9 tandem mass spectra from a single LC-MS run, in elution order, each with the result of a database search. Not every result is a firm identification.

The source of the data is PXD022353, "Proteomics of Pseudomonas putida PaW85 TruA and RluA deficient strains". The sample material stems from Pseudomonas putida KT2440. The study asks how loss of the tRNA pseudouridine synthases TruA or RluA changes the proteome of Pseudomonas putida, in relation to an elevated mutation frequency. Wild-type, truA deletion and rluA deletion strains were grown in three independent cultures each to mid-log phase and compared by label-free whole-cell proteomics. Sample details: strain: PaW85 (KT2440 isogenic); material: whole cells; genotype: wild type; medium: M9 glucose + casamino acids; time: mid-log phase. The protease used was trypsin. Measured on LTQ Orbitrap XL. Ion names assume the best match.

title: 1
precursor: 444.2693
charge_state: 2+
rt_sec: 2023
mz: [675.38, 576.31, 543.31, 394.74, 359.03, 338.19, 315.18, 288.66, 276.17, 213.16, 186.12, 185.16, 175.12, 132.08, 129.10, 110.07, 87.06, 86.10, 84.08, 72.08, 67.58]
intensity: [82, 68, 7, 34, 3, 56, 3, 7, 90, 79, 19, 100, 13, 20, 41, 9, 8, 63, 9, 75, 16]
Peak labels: [(175.12, "y1"), (276.17, "y2"), (576.31, "y5"), (288.66, "y5^2+"), (675.38, "y6"), (338.19, "y6^2+"), (394.74, "y7^2+"), (213.16, "b2"), (185.16, "a2"), (186.12, "internal GK"), (72.08, "imm V"), (84.08, "imm K-17"), (86.10, "imm L/I")]
Candidate peptides:
* VLVGKDTR (prob. 0.85)
* none of these (prob. 0.15)
Modifications: none
Elemental formula: C38H70N12O12
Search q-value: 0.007
Species: Pseudomonas putida

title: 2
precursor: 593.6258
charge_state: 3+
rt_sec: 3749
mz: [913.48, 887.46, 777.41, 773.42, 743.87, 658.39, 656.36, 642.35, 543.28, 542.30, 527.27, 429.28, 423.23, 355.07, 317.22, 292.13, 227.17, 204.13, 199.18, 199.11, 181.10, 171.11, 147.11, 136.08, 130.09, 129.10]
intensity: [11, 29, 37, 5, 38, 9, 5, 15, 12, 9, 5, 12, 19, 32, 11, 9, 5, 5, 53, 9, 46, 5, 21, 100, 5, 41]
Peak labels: no assignments
Candidate peptides: unassigned

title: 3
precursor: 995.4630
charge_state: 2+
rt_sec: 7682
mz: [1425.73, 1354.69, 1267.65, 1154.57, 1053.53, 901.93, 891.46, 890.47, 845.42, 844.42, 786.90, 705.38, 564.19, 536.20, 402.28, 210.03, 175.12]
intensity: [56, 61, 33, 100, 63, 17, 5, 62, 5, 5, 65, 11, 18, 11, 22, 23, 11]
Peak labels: no assignments
Candidate peptides: no peptide assigned

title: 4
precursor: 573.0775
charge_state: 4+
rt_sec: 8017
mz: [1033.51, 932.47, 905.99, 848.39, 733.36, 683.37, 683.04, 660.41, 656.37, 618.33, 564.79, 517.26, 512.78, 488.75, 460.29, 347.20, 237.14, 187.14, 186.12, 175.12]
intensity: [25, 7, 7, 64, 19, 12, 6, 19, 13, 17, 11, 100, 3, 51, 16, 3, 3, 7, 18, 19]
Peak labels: no assignments
Candidate peptides: no peptide assigned

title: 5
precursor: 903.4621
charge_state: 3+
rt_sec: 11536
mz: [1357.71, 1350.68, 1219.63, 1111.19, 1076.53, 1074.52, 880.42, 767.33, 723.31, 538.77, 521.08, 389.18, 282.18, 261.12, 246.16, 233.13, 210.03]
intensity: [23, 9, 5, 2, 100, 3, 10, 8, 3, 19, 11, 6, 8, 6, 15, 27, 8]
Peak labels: no assignments
Candidate peptides: no peptide assigned

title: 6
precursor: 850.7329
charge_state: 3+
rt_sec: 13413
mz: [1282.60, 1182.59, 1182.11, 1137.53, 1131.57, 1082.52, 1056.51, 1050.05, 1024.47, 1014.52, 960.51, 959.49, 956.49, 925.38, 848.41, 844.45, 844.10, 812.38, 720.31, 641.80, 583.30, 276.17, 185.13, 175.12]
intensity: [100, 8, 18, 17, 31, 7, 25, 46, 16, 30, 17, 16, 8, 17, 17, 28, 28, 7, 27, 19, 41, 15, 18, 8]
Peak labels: [(175.12, "y1"), (276.17, "y2"), (720.31, "y6"), (848.41, "y7"), (1082.52, "y9"), (1282.60, "y11"), (641.80, "y11^2+"), (812.38, "b6")]
Candidate peptides:
* RFPTYM[+15.9949]DVLEEAYAKADEETR (prob. 0.90)
Modifications: oxidation on M6
Elemental formula: C111H168N28O39S
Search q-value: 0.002
Species: Pseudomonas putida

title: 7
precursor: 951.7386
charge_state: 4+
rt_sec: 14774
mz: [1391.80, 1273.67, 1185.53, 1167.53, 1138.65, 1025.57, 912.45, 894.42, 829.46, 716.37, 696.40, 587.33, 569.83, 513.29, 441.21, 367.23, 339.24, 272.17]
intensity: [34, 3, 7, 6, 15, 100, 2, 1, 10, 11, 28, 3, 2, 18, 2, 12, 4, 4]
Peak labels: no assignments
Candidate peptides: none found

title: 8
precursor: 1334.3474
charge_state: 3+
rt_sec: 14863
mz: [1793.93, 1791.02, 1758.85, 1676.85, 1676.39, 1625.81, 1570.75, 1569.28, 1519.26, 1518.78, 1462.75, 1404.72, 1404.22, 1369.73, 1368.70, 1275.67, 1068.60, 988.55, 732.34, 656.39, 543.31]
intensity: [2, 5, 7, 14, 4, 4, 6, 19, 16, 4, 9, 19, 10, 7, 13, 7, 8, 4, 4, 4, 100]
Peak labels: no assignments
Candidate peptides: no reliable match

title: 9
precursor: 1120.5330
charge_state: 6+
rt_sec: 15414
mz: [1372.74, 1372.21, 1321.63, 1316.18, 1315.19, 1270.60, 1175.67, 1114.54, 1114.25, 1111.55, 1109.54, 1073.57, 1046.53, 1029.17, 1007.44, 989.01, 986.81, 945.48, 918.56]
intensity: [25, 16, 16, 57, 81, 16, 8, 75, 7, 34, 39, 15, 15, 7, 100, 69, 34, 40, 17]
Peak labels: no assignments
Candidate peptides: no confident match